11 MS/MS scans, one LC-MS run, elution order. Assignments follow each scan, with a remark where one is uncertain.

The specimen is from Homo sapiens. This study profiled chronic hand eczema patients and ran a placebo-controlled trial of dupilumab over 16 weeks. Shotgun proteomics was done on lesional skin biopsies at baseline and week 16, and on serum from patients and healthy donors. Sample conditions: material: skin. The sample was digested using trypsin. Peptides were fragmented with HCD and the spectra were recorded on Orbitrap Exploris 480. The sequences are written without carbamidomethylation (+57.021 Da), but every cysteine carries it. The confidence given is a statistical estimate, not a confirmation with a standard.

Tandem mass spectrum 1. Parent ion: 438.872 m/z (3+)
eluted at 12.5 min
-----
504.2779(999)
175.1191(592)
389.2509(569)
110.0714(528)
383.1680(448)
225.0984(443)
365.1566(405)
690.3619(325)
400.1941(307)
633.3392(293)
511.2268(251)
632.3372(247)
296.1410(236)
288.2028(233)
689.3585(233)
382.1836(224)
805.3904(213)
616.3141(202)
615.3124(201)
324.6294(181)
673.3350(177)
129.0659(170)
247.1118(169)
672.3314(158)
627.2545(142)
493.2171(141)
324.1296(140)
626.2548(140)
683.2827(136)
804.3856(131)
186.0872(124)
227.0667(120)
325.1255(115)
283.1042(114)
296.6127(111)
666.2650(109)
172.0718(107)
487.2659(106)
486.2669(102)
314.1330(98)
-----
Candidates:
1) HSASQDGQDTIR 0.99
Fragment ions: 175.1191 is y1 | 288.2028 is y2 | 389.2509 is y3 | 504.2779 is y4 | 632.3372 is y5 | 689.3585 is y6 | 804.3856 is y7 | 225.0984 is b2 | 383.1680 is b4 | 511.2268 is b5 | 626.2548 is b6 | 486.2669 is y4-H2O | 615.3124 is y5-NH3 | 672.3314 is y6-NH3 | 365.1566 is b4-H2O | 493.2171 is b5-H2O | 247.1118 is b5-H2O++ | 186.0872 is GQ internal | 110.0714 is immonium H

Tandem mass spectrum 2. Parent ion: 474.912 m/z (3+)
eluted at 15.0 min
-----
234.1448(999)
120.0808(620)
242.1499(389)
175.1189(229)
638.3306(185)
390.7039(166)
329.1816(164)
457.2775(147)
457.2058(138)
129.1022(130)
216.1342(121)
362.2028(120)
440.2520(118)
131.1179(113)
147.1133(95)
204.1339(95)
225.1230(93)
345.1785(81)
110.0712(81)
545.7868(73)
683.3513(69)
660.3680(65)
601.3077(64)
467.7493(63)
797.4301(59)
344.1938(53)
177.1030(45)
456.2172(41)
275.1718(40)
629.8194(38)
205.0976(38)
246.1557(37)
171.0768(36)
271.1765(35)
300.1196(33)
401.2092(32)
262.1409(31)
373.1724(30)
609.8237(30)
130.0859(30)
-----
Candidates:
1) FGQGVHHTAGQVGK 0.50
2) FGQGVHHAASQVGK 0.40
More than one peptide fits the precursor and some of the fragments.
Fragment ions for the first candidate: 147.1133 is y1 | 204.1339 is y2 | 216.1342 is y4++ | 660.3680 is y7 | 797.4301 is y8 | 467.7493 is y9++ | 545.7868 is y11++ | 609.8237 is y12++ | 638.3306 is y13++ | 205.0976 is b2 | 129.1022 is y1-H2O | 130.0859 is y1-NH3 | 390.7039 is y8-NH3++ | 601.3077 is b12-H2O++ | 629.8194 is b13-H2O++ | 177.1030 is a2 | 110.0712 is immonium H | 120.0808 is immonium F

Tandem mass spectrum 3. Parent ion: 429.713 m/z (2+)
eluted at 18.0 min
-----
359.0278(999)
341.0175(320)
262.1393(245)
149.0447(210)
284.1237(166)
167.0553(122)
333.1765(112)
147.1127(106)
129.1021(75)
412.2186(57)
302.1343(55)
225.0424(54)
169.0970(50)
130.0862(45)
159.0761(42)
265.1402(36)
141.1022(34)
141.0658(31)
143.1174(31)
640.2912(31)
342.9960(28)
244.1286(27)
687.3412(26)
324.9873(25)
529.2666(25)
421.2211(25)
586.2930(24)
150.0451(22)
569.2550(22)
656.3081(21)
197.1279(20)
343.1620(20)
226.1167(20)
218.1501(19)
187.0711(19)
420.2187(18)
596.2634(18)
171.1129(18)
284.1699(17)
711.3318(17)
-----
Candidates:
1) (pyro)-QSLEEAAK 0.90
Fragment ions: 147.1127 is y1 | 218.1501 is y2 | 129.1021 is y1-H2O | 130.0862 is y1-NH3 | 529.2666 is y5-H2O

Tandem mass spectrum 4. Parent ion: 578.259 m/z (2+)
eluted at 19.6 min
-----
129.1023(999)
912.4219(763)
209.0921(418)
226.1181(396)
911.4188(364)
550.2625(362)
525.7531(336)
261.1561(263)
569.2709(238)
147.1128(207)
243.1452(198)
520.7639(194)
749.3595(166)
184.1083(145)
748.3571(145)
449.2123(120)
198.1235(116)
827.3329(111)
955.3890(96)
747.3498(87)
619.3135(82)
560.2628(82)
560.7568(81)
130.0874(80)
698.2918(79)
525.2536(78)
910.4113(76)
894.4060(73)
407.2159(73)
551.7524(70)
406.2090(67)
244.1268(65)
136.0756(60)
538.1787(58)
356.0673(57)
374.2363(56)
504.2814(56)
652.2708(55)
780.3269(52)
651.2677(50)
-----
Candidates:
1) VTQECAEYR 0.90
Fragment ions: 698.2918 is y5 | 827.3329 is y6 | 955.3890 is y7 | 449.2123 is y3-H2O | 136.0756 is immonium Y

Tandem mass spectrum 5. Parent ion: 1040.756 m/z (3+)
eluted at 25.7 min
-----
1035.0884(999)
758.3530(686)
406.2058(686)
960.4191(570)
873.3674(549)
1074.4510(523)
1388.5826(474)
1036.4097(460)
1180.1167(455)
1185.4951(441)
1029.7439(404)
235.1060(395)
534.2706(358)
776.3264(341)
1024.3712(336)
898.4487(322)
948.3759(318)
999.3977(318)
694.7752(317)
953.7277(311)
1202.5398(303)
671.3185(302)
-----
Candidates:
1) DFSGQHNSYSGQSSSYGEQNSDSHQSSGR 0.90
Fragment ions: 406.2058 is y4 | 534.2706 is y5 | 671.3185 is y6 | 758.3530 is y7 | 873.3674 is y8 | 960.4191 is y9 | 1074.4510 is y10 | 1388.5826 is y13 | 776.3264 is y14++ | 999.3977 is y19++ | 1036.4097 is b9 | 1185.4951 is y11-NH3 | 235.1060 is a2 | 1035.0884 is precursor-NH3+++

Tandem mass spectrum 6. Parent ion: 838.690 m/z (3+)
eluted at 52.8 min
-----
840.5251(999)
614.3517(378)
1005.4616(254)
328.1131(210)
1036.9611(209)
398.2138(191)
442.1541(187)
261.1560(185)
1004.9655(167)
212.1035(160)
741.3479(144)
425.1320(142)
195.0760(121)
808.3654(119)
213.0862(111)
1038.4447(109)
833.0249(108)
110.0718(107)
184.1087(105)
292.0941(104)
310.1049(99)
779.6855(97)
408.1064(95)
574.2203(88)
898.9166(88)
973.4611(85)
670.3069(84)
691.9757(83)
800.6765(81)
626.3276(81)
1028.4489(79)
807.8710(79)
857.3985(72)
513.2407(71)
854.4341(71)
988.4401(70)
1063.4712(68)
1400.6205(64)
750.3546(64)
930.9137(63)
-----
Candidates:
1) NPDDPDM(ox)VDVFM(ox)DHLDIDHNK 0.99
Fragment ions: 261.1560 is y2 | 398.2138 is y3 | 513.2407 is y4 | 626.3276 is y5 | 741.3479 is y6 | 854.4341 is y7 | 1400.6205 is y11 | 750.3546 is y12++ | 807.8710 is y13++ | 857.3985 is y14++ | 930.9137 is y15++ | 988.4401 is y16++ | 1036.9611 is y17++ | 800.6765 is y20+++ | 212.1035 is b2 | 442.1541 is b4 | 898.9166 is y15-CH4SO++ | 1028.4489 is y17-NH3++ | 195.0760 is b2-NH3 | 310.1049 is b3-NH3 | 425.1320 is b4-NH3 | 184.1087 is a2 | 833.0249 is precursor-NH3+++ | 213.0862 is PD internal | 328.1131 is PDD internal | 574.2203 is PDM(ox)VD internal | 110.0718 is immonium H | 808.3654 is y13++ isotope

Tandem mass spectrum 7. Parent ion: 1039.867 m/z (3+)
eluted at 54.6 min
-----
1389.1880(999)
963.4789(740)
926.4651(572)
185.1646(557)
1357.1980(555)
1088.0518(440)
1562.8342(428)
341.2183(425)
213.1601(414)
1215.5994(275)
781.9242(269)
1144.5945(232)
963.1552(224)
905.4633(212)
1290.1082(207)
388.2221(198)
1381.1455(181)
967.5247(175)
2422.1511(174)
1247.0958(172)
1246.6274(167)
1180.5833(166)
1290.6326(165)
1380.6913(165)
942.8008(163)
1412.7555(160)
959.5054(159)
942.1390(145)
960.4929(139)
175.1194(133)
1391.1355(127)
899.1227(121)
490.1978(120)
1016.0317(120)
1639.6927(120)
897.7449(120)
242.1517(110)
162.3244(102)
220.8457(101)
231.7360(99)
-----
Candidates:
1) VIQPTSGM(ox)IGSLSMHPELANAHNVIVTER 0.90
Fragment ions: 175.1194 is y1 | 967.5247 is y8 | 1562.8342 is y14 | 781.9242 is y14++ | 1016.0317 is y18++ | 1088.0518 is y20++ | 1144.5945 is y21++ | 1246.6274 is y23++ | 1389.1880 is y26++ | 213.1601 is b2 | 341.2183 is b3 | 1357.1980 is b26++ | 1380.6913 is y26-NH3++ | 926.4651 is b9-NH3 | 185.1646 is a2 | 242.1517 is IQ internal | 490.1978 is PTSGM(ox) internal

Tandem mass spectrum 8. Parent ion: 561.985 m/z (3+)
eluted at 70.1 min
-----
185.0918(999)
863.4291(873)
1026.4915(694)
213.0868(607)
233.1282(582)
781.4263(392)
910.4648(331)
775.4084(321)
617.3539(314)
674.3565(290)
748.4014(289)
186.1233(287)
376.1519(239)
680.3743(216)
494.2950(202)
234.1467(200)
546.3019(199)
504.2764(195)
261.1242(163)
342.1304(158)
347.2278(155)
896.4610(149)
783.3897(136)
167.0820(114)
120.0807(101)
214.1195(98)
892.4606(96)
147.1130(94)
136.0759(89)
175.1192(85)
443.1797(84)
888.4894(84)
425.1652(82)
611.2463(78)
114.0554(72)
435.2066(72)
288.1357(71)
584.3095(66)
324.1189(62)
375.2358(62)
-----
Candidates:
1) NVAGEIVLITGAGSGLGR 0.90
Fragment ions: 175.1192 is y1 | 546.3019 is y6 | 674.3565 is y8 | 775.4084 is y9 | 888.4894 is y10 | 214.1195 is b2 | 584.3095 is b6 | 186.1233 is a2

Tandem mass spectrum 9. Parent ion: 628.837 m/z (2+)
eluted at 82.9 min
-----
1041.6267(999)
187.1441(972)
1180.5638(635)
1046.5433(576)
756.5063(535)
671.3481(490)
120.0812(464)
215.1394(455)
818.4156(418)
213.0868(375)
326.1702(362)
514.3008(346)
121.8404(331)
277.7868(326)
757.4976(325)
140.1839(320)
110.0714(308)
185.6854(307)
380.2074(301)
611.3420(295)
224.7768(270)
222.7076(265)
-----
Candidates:
1) LPDIFSVYFR 0.90
Fragment ions: 671.3481 is y5 | 818.4156 is y6 | 1046.5433 is y8 | 326.1702 is b3 | 120.0812 is immonium F

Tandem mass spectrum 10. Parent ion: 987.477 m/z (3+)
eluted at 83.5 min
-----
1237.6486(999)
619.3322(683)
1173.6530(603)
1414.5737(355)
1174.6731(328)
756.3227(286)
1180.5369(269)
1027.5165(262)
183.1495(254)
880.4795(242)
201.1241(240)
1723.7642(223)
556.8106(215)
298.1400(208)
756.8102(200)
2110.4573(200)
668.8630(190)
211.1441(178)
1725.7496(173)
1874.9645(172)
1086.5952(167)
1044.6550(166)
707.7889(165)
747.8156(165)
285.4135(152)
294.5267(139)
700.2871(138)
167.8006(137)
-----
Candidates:
1) DISILQCHGDCDPLVPLM(ox)FGSLTVEK 0.60
Fragment ions: 880.4795 is y8 | 1027.5165 is y9 | 1237.6486 is y11 | 619.3322 is y11++ | 668.8630 is y12++ | 1414.5737 is b12 | 707.7889 is b12++ | 756.3227 is b13++ | 1723.7642 is b15 | 1173.6530 is y11-CH4SO | 298.1400 is b3-H2O | 201.1241 is a2 | 183.1495 is PL-CO internal | 211.1441 is PL internal

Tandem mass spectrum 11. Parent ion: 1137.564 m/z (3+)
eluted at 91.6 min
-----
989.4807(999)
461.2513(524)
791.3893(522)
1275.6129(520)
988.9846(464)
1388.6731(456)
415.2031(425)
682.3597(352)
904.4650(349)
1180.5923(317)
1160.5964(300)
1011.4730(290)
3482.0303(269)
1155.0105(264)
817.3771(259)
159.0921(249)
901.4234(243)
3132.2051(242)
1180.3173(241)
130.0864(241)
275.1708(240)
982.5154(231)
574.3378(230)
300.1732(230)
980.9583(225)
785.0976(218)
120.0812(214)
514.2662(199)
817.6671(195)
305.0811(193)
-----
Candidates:
1) IWDVSVNSVVSTFPM(ox)GSTVLDQQLGCLWQK 0.90
Fragment ions: 275.1708 is y2 | 461.2513 is y3 | 574.3378 is y4 | 791.3893 is y6 | 904.4650 is y7 | 1160.5964 is y9 | 1275.6129 is y10 | 1388.6731 is y11 | 988.9846 is y17++ | 300.1732 is b2 | 415.2031 is b3 | 514.2662 is b4 | 901.4234 is b8 | 130.0864 is y1-NH3 | 682.3597 is b6-H2O | 982.5154 is b9-H2O | 120.0812 is immonium F | 159.0921 is immonium W | 989.4807 is y17++ isotope